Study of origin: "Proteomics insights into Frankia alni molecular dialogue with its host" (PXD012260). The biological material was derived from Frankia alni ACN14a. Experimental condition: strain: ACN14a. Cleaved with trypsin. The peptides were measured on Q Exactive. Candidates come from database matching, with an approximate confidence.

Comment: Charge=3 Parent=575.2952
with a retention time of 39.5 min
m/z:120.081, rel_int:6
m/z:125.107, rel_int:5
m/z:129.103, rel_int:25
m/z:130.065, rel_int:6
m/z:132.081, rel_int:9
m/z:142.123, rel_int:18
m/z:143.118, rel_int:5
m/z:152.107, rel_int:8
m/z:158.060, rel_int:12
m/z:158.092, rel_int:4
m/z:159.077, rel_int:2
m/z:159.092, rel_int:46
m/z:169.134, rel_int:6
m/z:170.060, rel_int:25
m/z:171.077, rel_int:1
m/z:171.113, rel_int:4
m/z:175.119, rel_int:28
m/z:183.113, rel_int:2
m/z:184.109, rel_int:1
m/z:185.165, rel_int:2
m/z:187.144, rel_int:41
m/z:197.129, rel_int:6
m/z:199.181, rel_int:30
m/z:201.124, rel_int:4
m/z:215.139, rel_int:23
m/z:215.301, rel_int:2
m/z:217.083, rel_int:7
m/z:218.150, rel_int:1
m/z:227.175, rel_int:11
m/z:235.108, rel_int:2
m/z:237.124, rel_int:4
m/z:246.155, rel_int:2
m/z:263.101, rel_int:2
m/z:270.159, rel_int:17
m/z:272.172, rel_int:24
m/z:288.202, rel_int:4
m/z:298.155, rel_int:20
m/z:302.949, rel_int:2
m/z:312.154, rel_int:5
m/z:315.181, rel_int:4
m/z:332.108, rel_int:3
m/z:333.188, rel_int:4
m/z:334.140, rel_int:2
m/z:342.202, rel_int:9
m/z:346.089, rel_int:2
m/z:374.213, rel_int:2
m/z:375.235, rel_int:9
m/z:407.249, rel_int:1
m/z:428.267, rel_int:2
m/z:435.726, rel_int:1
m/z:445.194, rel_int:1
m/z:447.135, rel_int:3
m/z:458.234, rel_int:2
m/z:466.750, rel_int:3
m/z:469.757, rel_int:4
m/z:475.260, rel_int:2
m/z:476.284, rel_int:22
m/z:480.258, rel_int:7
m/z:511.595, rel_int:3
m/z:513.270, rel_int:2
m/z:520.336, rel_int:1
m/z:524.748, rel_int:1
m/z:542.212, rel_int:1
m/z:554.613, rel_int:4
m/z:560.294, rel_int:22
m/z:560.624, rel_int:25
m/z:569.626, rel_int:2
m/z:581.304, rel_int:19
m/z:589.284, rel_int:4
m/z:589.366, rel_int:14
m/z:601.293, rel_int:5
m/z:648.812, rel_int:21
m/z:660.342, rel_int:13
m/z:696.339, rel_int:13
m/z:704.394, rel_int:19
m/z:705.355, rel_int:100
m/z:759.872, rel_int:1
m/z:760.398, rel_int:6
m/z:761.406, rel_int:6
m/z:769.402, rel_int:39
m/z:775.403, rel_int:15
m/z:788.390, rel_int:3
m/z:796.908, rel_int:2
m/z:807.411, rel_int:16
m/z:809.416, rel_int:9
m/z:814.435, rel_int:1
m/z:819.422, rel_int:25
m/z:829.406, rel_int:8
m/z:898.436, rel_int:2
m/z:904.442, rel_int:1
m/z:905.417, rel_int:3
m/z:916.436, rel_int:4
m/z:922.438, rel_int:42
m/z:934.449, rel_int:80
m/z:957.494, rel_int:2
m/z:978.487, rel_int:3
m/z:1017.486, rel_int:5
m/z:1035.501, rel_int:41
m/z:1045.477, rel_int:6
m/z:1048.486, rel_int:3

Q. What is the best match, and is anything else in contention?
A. WKISREDLDTFSAR (99%)

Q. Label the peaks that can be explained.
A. 175.119 (y1); 246.155 (y2); 333.188 (y3); 480.258 (y4); 581.304 (y5); 809.416 (y7); 648.812 (y11^2+); 705.355 (y12^2+); 769.402 (y13^2+); 513.270 (y13^3+); 315.181 (b2); 158.092 (b2^2+); 428.267 (b3); 458.234 (b7^2+); 760.398 (y13-H2O^2+); 298.155 (b2-NH3); 898.436 (b7-NH3); 569.626 (p-NH3^3+); 445.194 (DLDT internal); 120.081 (imm(F)); 159.092 (imm(W))